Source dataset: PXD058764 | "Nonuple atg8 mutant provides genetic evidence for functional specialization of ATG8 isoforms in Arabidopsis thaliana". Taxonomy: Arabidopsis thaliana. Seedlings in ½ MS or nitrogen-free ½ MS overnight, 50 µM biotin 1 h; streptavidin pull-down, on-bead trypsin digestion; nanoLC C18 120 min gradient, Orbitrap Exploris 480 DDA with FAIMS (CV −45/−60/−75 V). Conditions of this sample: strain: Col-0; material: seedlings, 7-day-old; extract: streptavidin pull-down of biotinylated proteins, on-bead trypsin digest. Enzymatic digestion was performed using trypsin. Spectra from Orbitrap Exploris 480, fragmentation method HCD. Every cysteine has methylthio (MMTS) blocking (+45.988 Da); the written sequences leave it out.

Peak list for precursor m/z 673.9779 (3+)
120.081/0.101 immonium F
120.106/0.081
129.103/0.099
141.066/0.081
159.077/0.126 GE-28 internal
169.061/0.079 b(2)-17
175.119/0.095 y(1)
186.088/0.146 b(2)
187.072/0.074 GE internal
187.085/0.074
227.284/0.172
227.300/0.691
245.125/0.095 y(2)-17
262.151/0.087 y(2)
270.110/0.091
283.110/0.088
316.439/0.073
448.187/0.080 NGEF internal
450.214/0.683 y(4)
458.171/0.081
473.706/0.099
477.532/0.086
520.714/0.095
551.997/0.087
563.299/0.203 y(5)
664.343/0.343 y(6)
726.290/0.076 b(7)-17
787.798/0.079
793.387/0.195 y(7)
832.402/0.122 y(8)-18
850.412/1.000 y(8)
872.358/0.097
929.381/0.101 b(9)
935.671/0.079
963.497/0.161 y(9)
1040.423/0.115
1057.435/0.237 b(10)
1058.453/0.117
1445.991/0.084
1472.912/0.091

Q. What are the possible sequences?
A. ANGEFHSGEQLGETLGMSR
How sure: confident